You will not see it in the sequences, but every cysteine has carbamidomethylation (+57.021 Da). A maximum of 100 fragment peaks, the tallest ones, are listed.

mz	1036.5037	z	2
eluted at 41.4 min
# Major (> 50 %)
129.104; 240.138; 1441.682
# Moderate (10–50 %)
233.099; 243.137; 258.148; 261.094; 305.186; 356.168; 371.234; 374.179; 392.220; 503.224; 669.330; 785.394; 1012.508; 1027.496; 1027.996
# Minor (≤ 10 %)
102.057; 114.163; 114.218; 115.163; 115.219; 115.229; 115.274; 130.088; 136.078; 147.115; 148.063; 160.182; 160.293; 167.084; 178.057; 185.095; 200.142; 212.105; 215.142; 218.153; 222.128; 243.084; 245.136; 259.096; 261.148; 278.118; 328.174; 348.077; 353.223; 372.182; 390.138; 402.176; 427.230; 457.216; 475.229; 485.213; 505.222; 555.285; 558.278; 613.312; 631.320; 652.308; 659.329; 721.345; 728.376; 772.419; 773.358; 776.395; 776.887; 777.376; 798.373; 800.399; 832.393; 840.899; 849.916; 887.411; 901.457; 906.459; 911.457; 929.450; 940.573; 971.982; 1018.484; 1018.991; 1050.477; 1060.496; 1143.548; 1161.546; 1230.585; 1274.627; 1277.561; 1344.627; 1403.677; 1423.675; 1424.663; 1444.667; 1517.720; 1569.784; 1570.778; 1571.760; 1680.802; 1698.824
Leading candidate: EMLEKPNSMTLENYSSAK
Reliability: 99%
Other contenders: nothing close
Modifications: none | Theoretical neutral mass: 2070.9602 Da | Mass error: +15.8 ppm | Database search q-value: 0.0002 | Measured neutral mass: 2070.993 Da | Order not fixed by the main ion series: none
Annotated peaks:
102.057: a1
129.104: y1-18
130.088: y1-17
136.078: imm. Y
147.115: y1
200.142: y2-18
212.105: PN internal
215.142: TL internal
218.153: y2
233.099: a2
240.138: EK-18 internal
243.084: b2-18
243.137: LE internal
245.136: ML internal
258.148: EK internal
261.094: b2
278.118: NY internal
305.186: y3
353.223: LEK-18 internal
356.168: b3-18
371.234: LEK internal
374.179: b3
392.220: y4
475.229: a4
485.213: b4-18
503.224: b4
555.285: y5
613.312: b5-18
631.320: b5
652.308: y6-17
669.330: y6
721.345: y13^2+
728.376: b6
776.395: y14-18^2+
776.887: y14-17^2+
785.394: y14^2+
798.373: y7
840.899: b14^2+
849.916: y15^2+
901.457: a8
906.459: y16^2+
911.457: y8
929.450: b8
971.982: y17^2+
1012.508: y9
1027.496: p-18^2+
1027.996: p-17^2+
1060.496: b9
1143.548: y10
1161.546: b10
1230.585: y11
1274.627: b11
1344.627: y12
1403.677: b12
1423.675: y13-18
1424.663: y13-17
1441.682: y13
1517.720: b13
1569.784: y14
1570.778: y14 isotope
1680.802: y15-18
1698.824: y15

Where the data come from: The digest was prepared with trypsin. Measured on Q Exactive HF-X (HCD).